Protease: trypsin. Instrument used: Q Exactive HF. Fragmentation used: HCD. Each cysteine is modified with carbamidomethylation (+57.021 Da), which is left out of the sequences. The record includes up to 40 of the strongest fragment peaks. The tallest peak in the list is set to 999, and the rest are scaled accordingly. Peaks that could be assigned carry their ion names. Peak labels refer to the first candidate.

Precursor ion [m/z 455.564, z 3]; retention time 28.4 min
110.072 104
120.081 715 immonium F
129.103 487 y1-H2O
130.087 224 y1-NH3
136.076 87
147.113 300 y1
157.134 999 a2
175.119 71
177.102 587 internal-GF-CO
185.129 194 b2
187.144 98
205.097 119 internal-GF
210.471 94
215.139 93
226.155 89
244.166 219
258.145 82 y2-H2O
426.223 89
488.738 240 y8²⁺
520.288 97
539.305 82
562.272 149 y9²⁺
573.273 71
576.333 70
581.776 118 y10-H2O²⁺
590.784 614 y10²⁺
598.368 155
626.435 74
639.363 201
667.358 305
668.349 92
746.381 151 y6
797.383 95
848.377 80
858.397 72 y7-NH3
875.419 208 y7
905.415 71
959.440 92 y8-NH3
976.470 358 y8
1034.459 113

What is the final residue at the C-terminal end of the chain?
Lysine (K).

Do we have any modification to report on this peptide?
Negative.

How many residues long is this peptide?
A total of 12 residues.

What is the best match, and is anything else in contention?
1. ALGFTEERANEK	99%

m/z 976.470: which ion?
Ion y8 is the peak at m/z 976.470: the last 8 residues (TEERANEK), charge 1+.

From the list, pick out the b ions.
b2.

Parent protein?
Aspartate--tRNA ligase (aspS, Q183H4), residues 508 to 519.

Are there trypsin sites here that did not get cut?
It contains 1, located after R8.